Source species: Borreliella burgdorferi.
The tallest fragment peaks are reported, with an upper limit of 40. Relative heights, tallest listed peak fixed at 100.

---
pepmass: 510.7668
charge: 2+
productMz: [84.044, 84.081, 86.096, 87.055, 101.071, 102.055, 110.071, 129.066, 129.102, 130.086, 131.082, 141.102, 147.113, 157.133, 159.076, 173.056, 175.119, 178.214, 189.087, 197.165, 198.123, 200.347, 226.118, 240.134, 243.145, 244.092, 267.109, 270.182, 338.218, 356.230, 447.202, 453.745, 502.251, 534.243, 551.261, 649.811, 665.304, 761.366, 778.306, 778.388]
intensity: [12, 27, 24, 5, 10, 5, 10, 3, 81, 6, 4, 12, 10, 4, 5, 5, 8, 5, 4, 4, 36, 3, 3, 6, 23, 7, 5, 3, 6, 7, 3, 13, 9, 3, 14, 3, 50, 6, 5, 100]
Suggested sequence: KNIKFY[Phospho]K
Confidence in the match: leaning
Runners-up: NKIKFY[Phospho]K (doubtful)
The order of two neighbouring residues is in doubt.
Measured neutral mass: 1019.519 Da
Marked peaks (best match):
- K-NH3 immonium, 84.081
- L/I immonium, 86.096
- N immonium, 87.055
- y(1)-H2O, 129.102
- y(1)-NH3, 130.086
- y(1), 147.113
- b(2)-NH3, 226.118
- b(2), 243.145
- b(3)-H2O, 338.218
- b(3), 356.230
- p-NH3^2, 502.251
- y(4), 665.304
- y(5)-NH3, 761.366
- y(5), 778.388